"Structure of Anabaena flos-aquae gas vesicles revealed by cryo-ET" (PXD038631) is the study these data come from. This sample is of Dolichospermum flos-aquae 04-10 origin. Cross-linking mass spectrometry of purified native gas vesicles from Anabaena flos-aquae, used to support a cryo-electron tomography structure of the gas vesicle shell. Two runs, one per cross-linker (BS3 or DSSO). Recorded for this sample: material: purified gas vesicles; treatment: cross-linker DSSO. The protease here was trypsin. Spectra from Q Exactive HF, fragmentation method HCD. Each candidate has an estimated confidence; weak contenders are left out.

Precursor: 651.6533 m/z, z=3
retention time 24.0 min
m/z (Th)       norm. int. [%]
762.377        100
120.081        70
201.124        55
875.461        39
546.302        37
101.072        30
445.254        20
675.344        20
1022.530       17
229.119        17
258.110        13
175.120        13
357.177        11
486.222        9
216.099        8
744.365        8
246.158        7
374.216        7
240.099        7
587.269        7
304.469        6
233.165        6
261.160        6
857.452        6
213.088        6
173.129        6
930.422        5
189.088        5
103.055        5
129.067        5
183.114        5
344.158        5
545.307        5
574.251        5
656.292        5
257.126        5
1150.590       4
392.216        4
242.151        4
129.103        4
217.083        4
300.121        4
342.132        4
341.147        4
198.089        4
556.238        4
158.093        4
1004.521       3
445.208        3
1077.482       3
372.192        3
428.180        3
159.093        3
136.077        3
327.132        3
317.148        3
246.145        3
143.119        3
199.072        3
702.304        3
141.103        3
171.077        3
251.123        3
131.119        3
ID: DLQETSQQFLSETAQAR selected as M+1 (confidence 99%)
Modified residues: none | Elemental formula: C81H130N24O32 | Calculated monoisotopic mass: 1950.9283 Da | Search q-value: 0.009 | Source protein: Gas vesicle protein GvpC (gvpC, A0ACC7S114) | Location: 54-70
Peak assignments: 101.072 imm(Q); 120.081 imm(F); 158.093 y1-NH3; 171.077 int(TS-H2O); 175.120 y1; 189.088 int(TS); 198.089 int(SQ-H2O); 199.072 int(SE-H2O); 201.124 a2; 216.099 int(SQ); 217.083 int(SE); 229.119 b2; 233.165 int(FL-CO); 240.099 int(QE-H2O); 242.151 int(LQ); 246.158 y2; 257.126 int(QQ); 258.110 int(QE); 261.160 int(FL); 317.148 int(TSQ); 344.158 int(SQQ); 357.177 b3; 372.192 int(TAQA); 374.216 y3; 445.208 int(TSQQ); 445.254 y4; 486.222 b4; 546.302 y5; 587.269 b5; 656.292 b6-H2O; 675.344 y6; 744.365 y7-H2O; 762.377 y7; 857.452 y8-H2O; 875.461 y8; 930.422 b8; 1004.521 y9-H2O; 1022.530 y9; 1077.482 b9; 1150.590 y10